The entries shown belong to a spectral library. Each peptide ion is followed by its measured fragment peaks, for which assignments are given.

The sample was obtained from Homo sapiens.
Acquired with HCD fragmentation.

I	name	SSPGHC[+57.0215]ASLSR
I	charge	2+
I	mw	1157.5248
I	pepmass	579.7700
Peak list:
(492.738 1000) y9^2+
(693.335 788) y6
(415.701 669) y7^2+
(887.416 346) y8
(533.304 334) y5
(444.211 249) y8^2+
(110.071 206) immonium H
(984.469 195) y9
(830.394 175) y7
(175.119 138) y1
(292.141 124) internal-PGH
(462.267 120) y4
(536.254 114) y10^2+
(561.759 111)
(147.077 105) a2
(483.733 94) y9-H2O^2+
(195.088 64) internal-GH
(659.384 62)
(175.072 60) b2
(426.693 56)
(264.146 50)
(298.097 49) internal-HC[+57.0215]
(570.764 43) precursor-H2O^2+
(155.082 42) internal-PG
(129.066 41)
(245.125 40) y2-NH3
(449.203 40) b9^2+
(452.171 39) internal-PGHC[+57.0215]
(262.151 39) y2
(129.102 39)
(438.209 34) a5
(375.235 33) y3
(158.093 30) y1-NH3
(588.347 30)
(466.205 29) b5
(402.189 29)
(772.469 29)
(424.176 27)
(555.759 27)
(167.093 25) internal-GH-CO
(816.458 25)
(355.118 25) internal-GHC[+57.0215]
(523.208 24) internal-PGHC[+57.0215]A
(430.183 24)
(406.696 23) y7-H2O^2+
(675.325 23) y6-H2O
(522.285 22)
(860.412 21)
(676.311 20) y6-NH3
(610.240 20) internal-PGHC[+57.0215]AS
(254.114 19) b3-H2O
(127.087 19) internal-PG-CO
(236.103 18)
(420.692 18)
(383.113 17)
(157.097 17)
(897.401 16)
(471.236 16)
(967.446 15) y9-NH3
(267.109 15)
(309.167 14)
(361.162 14)
(515.293 14) y5-H2O
(138.066 14)
Confidence in the match: 0.99

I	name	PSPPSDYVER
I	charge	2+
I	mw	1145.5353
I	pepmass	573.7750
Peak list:
(865.407 1000) y7
(768.353 571) y6
(566.295 477) y4
(157.098 393) a2
(175.119 340) y1
(185.093 269) b2
(962.461 208) y8
(167.082 205) b2-H2O
(397.172 184) internal-PPSD
(681.319 177) y5
(481.732 168) y8^2+
(300.120 87) internal-PSD
(126.056 85)
(136.076 80) immonium Y
(433.207 79) y7^2+
(195.113 76) internal-PP
(403.230 69) y3
(1049.488 62) y9
(788.347 57)
(201.124 55) internal-VE-CO
(778.335 49)
(435.188 46)
(847.413 37)
(300.152 32)
(463.179 31)
(451.388 30)
(750.343 28) y6-H2O
(451.444 28)
(282.145 26) b3
(129.103 26)
(229.119 25) internal-VE
(264.134 25) b3-H2O
(848.394 21)
(116.071 21)
(1059.477 20)
(1032.467 19) y9-NH3
(1022.127 18)
(691.297 17) internal-PSDYVE
(287.136 17) y2-NH3
(167.118 17) internal-PP-CO
(431.239 17)
(643.317 16)
(659.309 15) internal-PPSDYV
(139.087 15)
(734.343 15)
(534.260 15)
(366.131 14) internal-SDY
(157.110 14) y1-H2O
(674.331 13)
(259.166 13)
(112.853 12)
(282.112 12)
(304.160 12) y2
(249.159 10)
(345.854 10)
Confidence in the match: 0.99